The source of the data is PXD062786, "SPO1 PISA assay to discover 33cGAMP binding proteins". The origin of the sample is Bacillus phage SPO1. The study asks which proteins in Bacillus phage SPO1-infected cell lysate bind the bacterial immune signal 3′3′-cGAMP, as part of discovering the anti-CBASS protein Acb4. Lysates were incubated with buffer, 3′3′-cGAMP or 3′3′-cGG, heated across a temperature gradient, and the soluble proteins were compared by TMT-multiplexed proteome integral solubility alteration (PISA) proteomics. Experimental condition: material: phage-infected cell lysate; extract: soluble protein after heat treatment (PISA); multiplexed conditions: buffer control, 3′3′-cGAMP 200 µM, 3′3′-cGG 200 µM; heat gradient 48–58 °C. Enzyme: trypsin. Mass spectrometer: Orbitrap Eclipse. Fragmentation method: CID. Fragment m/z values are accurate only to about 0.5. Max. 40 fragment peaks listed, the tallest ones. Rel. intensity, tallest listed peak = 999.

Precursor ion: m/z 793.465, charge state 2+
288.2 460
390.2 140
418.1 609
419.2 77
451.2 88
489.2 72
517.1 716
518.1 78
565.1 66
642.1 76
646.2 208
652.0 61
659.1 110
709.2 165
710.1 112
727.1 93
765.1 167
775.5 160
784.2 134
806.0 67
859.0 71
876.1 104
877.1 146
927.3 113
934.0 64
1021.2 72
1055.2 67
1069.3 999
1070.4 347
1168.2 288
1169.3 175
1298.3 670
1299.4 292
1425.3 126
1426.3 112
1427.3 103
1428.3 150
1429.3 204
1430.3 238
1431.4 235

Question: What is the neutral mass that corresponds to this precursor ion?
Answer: The value is 1584.915 Da, the product of (m/z − 1.00728) and 2.

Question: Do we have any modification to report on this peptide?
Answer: Yes, record a TMTpro tag on the N-terminus.

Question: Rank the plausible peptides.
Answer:
1. [TMTpro]-LVPLAEQGADLR (prob. 98%)

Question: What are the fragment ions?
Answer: 1069.3: y10, 517.1: b2, 1298.3: b10, 418.1: b1, 288.2: y2, 1070.4: y10 isotope, 1299.4: b10 isotope, 1168.2: y11, 1169.3: y11 isotope, 709.2: b4-H2O, 390.2: a1, 784.2: precursor-H2O++, 927.3: b6, 659.1: y6, 727.1: b4, 518.1: b2 isotope, 419.2: b1 isotope, 642.1: y6-NH3, 489.2: a2, 859.0: y8, 1055.2: b7